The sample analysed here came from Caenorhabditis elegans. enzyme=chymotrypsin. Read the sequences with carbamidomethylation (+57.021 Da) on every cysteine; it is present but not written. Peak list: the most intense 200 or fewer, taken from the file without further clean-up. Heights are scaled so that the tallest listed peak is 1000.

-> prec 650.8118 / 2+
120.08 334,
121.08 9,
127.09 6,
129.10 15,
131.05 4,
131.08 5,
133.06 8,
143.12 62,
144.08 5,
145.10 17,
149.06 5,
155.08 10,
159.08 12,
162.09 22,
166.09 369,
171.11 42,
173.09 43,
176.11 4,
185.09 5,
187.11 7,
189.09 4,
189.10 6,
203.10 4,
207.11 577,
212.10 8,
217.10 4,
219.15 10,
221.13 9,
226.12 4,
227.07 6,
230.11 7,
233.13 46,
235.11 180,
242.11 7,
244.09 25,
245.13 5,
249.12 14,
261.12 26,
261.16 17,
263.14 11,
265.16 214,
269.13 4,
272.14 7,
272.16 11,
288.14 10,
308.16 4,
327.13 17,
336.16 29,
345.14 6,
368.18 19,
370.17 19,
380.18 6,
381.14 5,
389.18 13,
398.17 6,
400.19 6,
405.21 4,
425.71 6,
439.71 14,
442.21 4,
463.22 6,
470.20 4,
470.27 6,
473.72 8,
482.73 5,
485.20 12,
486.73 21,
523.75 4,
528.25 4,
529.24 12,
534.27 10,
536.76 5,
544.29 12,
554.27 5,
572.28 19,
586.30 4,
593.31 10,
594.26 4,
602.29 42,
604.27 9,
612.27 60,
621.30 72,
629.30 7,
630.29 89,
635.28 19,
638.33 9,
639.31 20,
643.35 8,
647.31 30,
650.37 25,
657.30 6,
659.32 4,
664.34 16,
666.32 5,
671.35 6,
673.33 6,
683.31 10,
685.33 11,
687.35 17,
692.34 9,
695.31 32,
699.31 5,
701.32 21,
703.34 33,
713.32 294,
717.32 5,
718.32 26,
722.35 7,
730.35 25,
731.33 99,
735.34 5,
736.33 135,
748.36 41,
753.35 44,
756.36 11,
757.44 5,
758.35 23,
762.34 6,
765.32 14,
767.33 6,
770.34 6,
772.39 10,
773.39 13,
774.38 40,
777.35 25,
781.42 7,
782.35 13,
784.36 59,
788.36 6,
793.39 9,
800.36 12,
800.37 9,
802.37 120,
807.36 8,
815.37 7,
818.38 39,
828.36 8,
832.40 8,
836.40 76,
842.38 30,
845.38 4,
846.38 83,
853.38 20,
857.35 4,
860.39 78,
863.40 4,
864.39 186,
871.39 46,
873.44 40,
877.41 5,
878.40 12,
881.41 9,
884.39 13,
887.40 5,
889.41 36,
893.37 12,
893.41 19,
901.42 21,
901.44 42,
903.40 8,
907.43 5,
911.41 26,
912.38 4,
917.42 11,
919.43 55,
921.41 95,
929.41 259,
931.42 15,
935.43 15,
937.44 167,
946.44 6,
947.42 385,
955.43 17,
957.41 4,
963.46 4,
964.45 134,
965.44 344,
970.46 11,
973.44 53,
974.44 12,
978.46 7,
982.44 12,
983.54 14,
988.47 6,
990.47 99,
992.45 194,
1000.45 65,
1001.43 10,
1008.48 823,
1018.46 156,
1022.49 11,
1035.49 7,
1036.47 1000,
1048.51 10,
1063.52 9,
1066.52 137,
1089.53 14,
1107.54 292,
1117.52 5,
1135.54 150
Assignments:
- 166.09: y1
- 265.16: y2
- 1066.52: y9
- 235.11: b2
- 336.16: b3
- 621.30: b5
- 736.33: b6
- 864.39: b7
- 965.44: b8
- 1036.47: b9
- 1135.54: b10
- 1048.51: y9-H2O
- 217.10: b2-H2O
- 604.27: b5-NH3
- 718.32: b6-H2O
- 846.38: b7-H2O
- 947.42: b8-H2O
- 1018.46: b9-H2O
- 1117.52: b10-H2O
- 207.11: a2
- 308.16: a3
- 593.31: a5
- 836.40: a7
- 937.44: a8
- 1008.48: a9
- 1107.54: a10
- 143.12: internal AV-CO
- 145.10: internal TA-CO
- 155.08: internal TA-H2O
- 171.11: internal AV
- 173.09: internal TA
- 212.10: internal QT-H2O
- 221.13: internal FT-CO
- 230.11: internal QT
- 244.09: internal DQ
- 249.12: internal FT
- 272.14: internal RD
- 272.16: internal TAV
- 327.13: internal DQT-H2O
- 345.14: internal DQT
- 400.19: internal RDQ
- 529.24: internal ERDQ
- 534.27: internal FTER
- 120.08: immonium F
- 121.08: immonium F M+1
First choice: SFTERDQTAVF [99%]
Modified residues: none
Elemental formula: C57H85N15O20
Theoretical neutral mass: 1299.6095 Da
Mass error: -0.4 ppm
Intensity explained: 63%
Backbone bonds with an ion: 8 of 10
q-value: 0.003
Protein: Cytochrome b-c1 complex subunit 1, mitochondrial (ucr-1, P98080)
Taxon: Caenorhabditis elegans
Precursor neutral mass: 1299.609 Da
Cleavage: one end was not made by the enzyme